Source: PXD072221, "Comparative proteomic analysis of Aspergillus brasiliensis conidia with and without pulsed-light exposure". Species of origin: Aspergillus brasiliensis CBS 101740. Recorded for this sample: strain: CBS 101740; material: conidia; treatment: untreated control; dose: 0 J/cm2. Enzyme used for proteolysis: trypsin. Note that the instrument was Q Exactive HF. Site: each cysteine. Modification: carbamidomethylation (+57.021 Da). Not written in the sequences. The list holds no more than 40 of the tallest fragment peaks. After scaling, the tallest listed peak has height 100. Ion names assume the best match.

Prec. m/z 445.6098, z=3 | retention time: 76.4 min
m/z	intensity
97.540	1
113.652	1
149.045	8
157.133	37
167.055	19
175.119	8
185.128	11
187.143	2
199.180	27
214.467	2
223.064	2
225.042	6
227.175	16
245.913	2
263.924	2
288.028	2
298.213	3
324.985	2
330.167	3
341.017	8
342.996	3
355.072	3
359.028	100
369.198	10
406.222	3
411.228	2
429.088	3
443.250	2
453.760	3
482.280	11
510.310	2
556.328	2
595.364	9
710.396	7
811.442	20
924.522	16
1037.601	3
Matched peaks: y1 +R = 175.119, y3 +GH = 369.198, y4 +L = 482.280, y5 +I = 595.364, y6 +D = 710.396, y7 +T = 811.442, y7(2+) = 406.222, y8 +L = 924.522, y9 +L = 1037.601, b2 +AI = 185.128, b3 +I = 298.213, y8-18(2+) = 453.760, y9-18(2+) = 510.310, a2 = 157.133, internal LTD = 330.167, internal LLTD = 443.250
Peptide: AIILLTDILGHR [99%]
Modified residues: none
Calculated mass: 1333.8082 Da
Error: -0.4 ppm
Matched intensity: 41%
Bond coverage: 9 of 11
Protein: Dienelactone hydrolase domain-containing protein (ASPBRDRAFT_135409, A0A1L9U7C7)
Location: 45-56
Species: Aspergillus brasiliensis
Observed mass: 1333.808 Da
Order not shown by the fragments: A1-I2, G10-H11